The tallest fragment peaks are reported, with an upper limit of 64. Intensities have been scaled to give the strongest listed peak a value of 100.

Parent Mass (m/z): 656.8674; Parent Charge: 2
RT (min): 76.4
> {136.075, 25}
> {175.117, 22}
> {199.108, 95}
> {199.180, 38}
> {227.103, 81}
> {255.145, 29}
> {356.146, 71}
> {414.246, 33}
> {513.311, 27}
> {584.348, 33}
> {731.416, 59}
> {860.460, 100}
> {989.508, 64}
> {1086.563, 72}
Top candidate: LLPEEFAVAAPR (99%)
Modifications: none | Calculated mass: 1311.7187 Da | Backbone bonds with an ion: 8 of 11 | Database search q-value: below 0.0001
Peak identities: 175.117 is y1 | 414.246 is y4 | 513.311 is y5 | 584.348 is y6 | 731.416 is y7 | 860.460 is y8 | 989.508 is y9 | 1086.563 is y10 | 255.145 is y2-NH3 | 199.180 is a2 | 199.108 is PE-CO internal | 227.103 is PE internal | 356.146 is PEE internal

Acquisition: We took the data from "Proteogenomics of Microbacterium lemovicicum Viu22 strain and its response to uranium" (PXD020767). Sample from Microbacterium sp. LEw-1055. Sample conditions: strain: Viu22. Protease: trypsin. Instrument of acquisition: Q Exactive HF.